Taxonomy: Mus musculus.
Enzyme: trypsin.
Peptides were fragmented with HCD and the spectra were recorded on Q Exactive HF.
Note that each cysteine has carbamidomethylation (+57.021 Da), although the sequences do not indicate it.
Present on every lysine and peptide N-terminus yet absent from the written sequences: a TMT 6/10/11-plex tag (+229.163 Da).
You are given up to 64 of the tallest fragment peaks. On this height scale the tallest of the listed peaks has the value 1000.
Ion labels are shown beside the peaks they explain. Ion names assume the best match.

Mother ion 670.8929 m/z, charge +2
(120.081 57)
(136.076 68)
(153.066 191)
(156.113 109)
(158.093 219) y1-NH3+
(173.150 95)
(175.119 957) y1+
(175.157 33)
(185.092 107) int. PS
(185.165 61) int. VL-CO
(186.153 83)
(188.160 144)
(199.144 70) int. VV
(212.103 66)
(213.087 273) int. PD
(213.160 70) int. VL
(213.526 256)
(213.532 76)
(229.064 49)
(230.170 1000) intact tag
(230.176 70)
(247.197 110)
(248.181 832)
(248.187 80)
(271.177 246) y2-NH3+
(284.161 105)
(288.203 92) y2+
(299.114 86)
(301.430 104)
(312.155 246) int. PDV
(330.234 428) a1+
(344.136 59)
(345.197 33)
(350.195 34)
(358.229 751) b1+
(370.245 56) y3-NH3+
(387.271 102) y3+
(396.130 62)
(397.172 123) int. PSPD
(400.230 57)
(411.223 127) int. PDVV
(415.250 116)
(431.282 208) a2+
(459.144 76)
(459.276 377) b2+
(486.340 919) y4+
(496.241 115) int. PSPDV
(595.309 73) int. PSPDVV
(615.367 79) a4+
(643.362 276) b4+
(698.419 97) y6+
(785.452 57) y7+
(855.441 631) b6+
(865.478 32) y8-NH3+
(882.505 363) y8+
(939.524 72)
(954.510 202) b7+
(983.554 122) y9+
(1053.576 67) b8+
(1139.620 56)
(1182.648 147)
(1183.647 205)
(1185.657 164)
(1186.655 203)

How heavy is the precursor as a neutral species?
In daltons, 1339.771, from (m/z − 1.00728) × 2.

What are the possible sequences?
QTPSPDVVLR (prob. 0.99)